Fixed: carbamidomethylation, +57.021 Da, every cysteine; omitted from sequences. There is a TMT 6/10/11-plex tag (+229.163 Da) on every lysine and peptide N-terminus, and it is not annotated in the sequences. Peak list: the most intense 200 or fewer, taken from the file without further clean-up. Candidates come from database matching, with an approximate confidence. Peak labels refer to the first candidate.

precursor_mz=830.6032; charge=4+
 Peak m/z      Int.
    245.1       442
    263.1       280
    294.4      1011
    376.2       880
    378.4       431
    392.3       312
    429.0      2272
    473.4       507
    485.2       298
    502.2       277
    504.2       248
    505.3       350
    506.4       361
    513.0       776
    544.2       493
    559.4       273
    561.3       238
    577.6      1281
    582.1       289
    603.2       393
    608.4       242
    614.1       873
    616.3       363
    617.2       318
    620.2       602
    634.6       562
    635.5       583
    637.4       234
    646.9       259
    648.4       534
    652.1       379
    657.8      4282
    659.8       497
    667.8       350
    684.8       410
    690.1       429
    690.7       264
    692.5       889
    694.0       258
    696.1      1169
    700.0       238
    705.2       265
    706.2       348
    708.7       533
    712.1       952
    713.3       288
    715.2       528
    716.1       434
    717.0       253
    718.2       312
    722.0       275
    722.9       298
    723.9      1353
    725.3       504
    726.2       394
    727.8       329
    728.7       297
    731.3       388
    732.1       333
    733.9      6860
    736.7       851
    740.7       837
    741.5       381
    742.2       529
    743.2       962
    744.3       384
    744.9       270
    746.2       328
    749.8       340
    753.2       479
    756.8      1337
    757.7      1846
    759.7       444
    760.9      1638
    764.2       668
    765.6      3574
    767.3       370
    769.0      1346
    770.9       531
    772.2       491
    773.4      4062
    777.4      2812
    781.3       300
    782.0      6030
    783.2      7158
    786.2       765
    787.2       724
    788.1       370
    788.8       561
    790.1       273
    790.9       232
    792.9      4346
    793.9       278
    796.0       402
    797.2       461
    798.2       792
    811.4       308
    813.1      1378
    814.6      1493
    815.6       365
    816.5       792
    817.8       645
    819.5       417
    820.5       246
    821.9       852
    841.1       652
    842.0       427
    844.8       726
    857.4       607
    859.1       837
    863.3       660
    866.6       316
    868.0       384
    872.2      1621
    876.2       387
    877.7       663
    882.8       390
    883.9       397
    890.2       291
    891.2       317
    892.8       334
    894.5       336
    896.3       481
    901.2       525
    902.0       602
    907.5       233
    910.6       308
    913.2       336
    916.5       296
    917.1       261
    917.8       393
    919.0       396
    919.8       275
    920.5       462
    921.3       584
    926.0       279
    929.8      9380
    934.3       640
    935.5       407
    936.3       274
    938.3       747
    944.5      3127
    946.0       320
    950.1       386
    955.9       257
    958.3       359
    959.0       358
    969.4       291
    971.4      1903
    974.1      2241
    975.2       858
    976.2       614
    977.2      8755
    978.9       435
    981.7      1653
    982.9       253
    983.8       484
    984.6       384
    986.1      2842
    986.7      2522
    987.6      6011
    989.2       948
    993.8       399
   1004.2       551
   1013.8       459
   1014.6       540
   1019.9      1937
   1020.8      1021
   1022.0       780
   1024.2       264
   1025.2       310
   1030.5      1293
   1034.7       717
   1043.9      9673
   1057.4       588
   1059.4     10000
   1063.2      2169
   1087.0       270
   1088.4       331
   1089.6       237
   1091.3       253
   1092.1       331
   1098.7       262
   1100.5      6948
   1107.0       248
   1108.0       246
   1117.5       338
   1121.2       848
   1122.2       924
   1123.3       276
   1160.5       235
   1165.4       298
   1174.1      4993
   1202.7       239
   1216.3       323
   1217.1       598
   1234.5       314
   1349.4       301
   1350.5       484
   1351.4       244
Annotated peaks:
263.1  y2 +ED
974.1  y8
1121.2  y9 +F
1349.4  y11 +DL
294.4  b1++ +K
429.0  b4++ +PAT
577.6  b7++ +PAE
692.5  b9++ +DD
756.8  b10++ +E
814.6  b11++ +D
872.2  b12++ +D
929.8  b13++ +D
986.1  b14++ +I
1043.9  b15++ +D
977.2  b14-H2O++
975.2  y8 M+1
Sequence: KPATPAEDDEDDDIDLFGS[+79.9663]DNEEED - 98%
Mods: phosphorylation on S19 | Precursor mass error: -0.9 ppm | Matched intensity: 22% | Backbone bonds with an ion: 13 of 24 | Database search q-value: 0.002 | Species: Homo sapiens

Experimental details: Source species: Homo sapiens. Sample conditions: strain: HEK293T; material: cells; extract: phosphopeptide enrichment (Fe-NTA); fraction: 3. Proteolytic enzyme: trypsin. The measurements used Orbitrap Fusion Lumos as the mass spectrometer and CID for fragmentation. MS2 resolution: low (0.5 m/z tolerance).